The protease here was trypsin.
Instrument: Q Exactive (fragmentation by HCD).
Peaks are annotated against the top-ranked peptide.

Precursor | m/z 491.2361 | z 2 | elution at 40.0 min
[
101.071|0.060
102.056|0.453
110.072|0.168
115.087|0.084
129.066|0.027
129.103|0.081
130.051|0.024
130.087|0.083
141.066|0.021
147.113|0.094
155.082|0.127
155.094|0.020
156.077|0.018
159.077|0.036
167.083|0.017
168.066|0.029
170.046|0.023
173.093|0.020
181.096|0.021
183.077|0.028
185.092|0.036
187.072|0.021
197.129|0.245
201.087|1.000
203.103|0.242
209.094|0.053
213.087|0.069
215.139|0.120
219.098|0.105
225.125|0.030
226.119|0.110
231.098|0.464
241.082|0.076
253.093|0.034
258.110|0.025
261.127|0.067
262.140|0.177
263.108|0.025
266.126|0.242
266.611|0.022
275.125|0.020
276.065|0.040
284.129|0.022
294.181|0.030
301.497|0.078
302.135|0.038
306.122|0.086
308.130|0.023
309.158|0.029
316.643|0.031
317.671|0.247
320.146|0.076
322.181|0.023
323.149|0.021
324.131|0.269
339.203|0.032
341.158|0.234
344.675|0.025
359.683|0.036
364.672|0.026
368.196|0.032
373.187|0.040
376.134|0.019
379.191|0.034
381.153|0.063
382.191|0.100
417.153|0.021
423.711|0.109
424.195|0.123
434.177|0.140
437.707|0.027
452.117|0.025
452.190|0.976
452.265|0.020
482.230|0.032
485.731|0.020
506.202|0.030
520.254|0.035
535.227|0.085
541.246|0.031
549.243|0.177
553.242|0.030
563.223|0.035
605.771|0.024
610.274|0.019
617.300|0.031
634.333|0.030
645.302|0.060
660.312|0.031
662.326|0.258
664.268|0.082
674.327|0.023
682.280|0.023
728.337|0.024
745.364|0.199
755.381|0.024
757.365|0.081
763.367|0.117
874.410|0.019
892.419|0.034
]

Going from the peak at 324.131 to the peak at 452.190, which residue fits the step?
Peak-to-peak difference 128.059; matches glutamine (Q), residue mass 128.059.

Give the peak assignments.
101.071 (imm(Q)) | 102.056 (imm(E)) | 110.072 (imm(H)) | 159.077 (a2) | 187.072 (b2) | 197.129 (int. LT-H2O) | 201.087 (y2-H2O) | 203.103 (int. TE-CO) | 213.087 (int. TE-H2O) | 215.139 (int. LT) | 219.098 (y2) | 226.119 (int. QP) | 231.098 (int. TE) | 253.093 (int. DH) | 266.126 (int. HQ) | 266.611 (b5-NH3^2) | 275.125 (b5^2) | 302.135 (y3-H2O) | 306.122 (b3-H2O) | 320.146 (y3) | 324.131 (b3) | 339.203 (int. QPL) | 373.187 (b7-H2O^2) | 381.153 (int. DHQ) | 382.191 (b7^2) | 424.195 (a4) | 434.177 (b4-H2O) | 437.707 (b8-H2O^2) | 452.190 (b4) | 482.230 (p-H2O^2) | 549.243 (b5) | 634.333 (a6) | 645.302 (b6-NH3) | 662.326 (b6) | 745.364 (b7-H2O) | 874.410 (b8-H2O) | 892.419 (b8)

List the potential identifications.
ADHQPLTEA
Reliability: 99%

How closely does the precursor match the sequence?
Computed m/z 491.2354, giving +1.3 ppm error.

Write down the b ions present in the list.
b2, b3, b4, b5, b6, b7 and b8.

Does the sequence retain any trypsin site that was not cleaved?
No, none.

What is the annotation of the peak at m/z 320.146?
The peak at m/z 320.146 is y3: the last 3 residues (TEA), charge 1+.